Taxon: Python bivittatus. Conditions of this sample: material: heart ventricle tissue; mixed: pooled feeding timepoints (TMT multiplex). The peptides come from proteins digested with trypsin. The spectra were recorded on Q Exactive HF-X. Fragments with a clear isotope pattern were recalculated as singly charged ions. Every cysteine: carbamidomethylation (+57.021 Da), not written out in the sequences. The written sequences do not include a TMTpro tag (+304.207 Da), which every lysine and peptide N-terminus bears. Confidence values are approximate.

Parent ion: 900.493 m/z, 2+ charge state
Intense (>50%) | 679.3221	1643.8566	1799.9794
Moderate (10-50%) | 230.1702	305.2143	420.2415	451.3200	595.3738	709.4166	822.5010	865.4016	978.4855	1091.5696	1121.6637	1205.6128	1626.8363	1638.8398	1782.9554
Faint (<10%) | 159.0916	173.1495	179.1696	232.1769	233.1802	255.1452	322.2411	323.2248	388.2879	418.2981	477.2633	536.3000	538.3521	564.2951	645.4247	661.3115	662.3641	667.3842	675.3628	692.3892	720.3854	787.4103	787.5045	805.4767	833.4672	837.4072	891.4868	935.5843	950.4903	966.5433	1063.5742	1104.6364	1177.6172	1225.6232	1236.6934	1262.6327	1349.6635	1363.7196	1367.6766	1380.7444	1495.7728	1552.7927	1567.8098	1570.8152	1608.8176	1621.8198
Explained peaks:
m/z 451.32: y1 +K
m/z 538.35: y2 +S
m/z 595.37: y3 +G
m/z 709.42: y4 +N
m/z 822.50: y5 +L
m/z 935.58: y6 +I
m/z 1121.66: y7 +W
m/z 1236.69: y8 +D
m/z 662.36: y9(2+) +S
m/z 1380.74: y10 +G
m/z 420.24: b1 +D
m/z 477.26: b2 +G
m/z 564.30: b3 +S
m/z 679.32: b4 +D
m/z 865.40: b5 +W
m/z 978.49: b6 +I
m/z 1091.57: b7 +L
m/z 1205.61: b8 +N
m/z 1262.63: b9 +G
m/z 1349.66: b10 +S
m/z 692.39: y4-NH3
m/z 805.48: y5-NH3
m/z 1104.64: y7-NH3
m/z 1363.72: y10-NH3
m/z 661.31: b4-H2O
m/z 536.30: a3
m/z 837.41: a5
m/z 950.49: a6
m/z 1063.57: a7
m/z 1177.62: a8
m/z 891.49: prec-H2O(2+)
m/z 1799.98: prec
m/z 159.09: imm. W
m/z 305.21: intact tag
Interpretation: DGSDWILNGSK
Conf.: 0.99
Also possible: none
Elemental formula: C67[13C]14H128N16[15N]4O25; Share of listed intensity explained: 71%; From protein: Long-chain specific acyl-CoA dehydrogenase, mitochondrial (ACADL, A0A9F2KTS0); Location: 195-205; Species: Python bivittatus; Measured neutral mass: 1798.971 Da